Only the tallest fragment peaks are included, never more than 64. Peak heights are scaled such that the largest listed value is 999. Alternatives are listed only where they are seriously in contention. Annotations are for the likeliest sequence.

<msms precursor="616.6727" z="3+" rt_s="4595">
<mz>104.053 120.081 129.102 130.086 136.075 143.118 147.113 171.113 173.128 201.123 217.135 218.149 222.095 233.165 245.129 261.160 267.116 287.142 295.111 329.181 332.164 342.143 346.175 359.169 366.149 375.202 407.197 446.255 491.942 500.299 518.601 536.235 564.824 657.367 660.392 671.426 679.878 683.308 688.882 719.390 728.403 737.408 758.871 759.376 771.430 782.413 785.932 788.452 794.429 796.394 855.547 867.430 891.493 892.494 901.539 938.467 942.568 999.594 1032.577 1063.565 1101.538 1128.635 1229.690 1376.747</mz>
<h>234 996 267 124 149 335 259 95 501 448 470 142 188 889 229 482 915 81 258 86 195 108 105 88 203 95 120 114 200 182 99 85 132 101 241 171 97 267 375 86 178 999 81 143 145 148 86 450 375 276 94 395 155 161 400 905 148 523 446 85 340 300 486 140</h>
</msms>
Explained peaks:
- 147.113: y1
- 218.149: y2
- 671.426: y6
- 855.547: y8
- 942.568: y9
- 999.594: y10
- 500.299: y10(2+)
- 1128.635: y11
- 564.824: y11(2+)
- 1229.690: y12
- 1376.747: y13
- 688.882: y13(2+)
- 737.408: y14(2+)
- 491.942: y14(3+)
- 794.429: y15(2+)
- 261.160: b2
- 375.202: b3
- 129.102: y1-18
- 130.086: y1-17
- 201.123: y2-17
- 679.878: y13-18(2+)
- 728.403: y14-18(2+)
- 233.165: a2
- 217.135: internal PF-28
- 245.129: internal PF
- 329.181: internal GSAI
- 346.175: internal PFT
- 359.169: internal NPF
- 120.081: immonium F
Candidates, best first:
* FLNPFTEGSAIRPVTAK: high, 99%
Explained intensity: 51% | Measured neutral mass: 1846.996 Da
Further peaks fit a co-eluting peptide: MYAALFEMEK/2 at m/z 616.79, with b2 295.111, b3 366.149, y3 407.197, y4 536.235, y5 683.308, y6 796.394, y7 867.430, y8 938.467

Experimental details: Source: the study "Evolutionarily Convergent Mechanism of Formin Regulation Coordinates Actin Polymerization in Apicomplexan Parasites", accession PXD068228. The material is from Toxoplasma gondii ME49. Experimental condition: strain: ME49; extract: in-gel tryptic digest. The digesting enzyme was trypsin. Spectrometer: Orbitrap Eclipse.